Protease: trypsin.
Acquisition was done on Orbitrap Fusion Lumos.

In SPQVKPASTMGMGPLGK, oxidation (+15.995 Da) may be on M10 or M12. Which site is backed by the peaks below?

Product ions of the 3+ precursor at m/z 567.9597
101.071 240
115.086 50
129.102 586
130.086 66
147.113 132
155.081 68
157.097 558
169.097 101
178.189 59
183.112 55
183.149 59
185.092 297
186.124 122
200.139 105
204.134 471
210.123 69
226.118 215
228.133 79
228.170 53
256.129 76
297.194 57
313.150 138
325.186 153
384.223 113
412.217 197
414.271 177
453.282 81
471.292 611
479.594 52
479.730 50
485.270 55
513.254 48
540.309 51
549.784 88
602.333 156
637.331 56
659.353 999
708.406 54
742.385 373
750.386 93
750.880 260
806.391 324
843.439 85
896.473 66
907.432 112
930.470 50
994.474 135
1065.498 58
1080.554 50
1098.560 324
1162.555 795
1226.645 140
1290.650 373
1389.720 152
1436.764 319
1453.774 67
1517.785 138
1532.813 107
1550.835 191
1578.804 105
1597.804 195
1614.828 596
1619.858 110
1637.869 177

It is on M10, making the peptide SPQVKPASTM(+15.99)GMGPLGK. y6+ at 602.333 and y7+ at 659.353 will fit M10 but will not fit M12.

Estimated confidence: confident
Matched peaks:
| m/z | ion |
|---|---|
| 101.071 | imm(Q) |
| 129.102 | y1-H2O+ |
| 130.086 | y1-NH3+ |
| 147.113 | y1+ |
| 155.081 | int GP |
| 157.097 | a2+ |
| 169.097 | int PA |
| 185.092 | b2+ |
| 186.124 | y2-H2O+ |
| 200.139 | int QV-CO |
| 204.134 | y2+ |
| 226.118 | int PQ |
| 228.133 | int QV |
| 228.170 | int VK |
| 256.129 | int PAS |
| 297.194 | int KPA |
| 313.150 | b3+ |
| 325.186 | int PQV |
| 384.223 | a4+ |
| 412.217 | b4+ |
| 414.271 | y4+ |
| 453.282 | int PQVK |
| 471.292 | y5+ |
| 513.254 | b10-H2O++ |
| 540.309 | b5+ |
| 602.333 | y6+ |
| 659.353 | y7+ |
| 708.406 | b7+ |
| 742.385 | y8-CH4SO+ |
| 750.386 | y15-H2O++ |
| 750.880 | y15-NH3++ |
| 806.391 | y8+ |
| 843.439 | y9-CH4SO+ |
| 896.473 | b9+ |
| 907.432 | y9+ |
| 930.470 | y10-CH4SO+ |
| 994.474 | y10+ |
| 1065.498 | y11+ |
| 1098.560 | y12-CH4SO+ |
| 1162.555 | y12+ |
| 1226.645 | y13-CH4SO+ |
| 1290.650 | y13+ |
| 1389.720 | y14+ |
| 1453.774 | y15-CH4SO+ |
| 1517.785 | y15+ |
| 1550.835 | y16-CH4SO+ |
| 1597.804 | y16-NH3+ |
| 1614.828 | y16+ |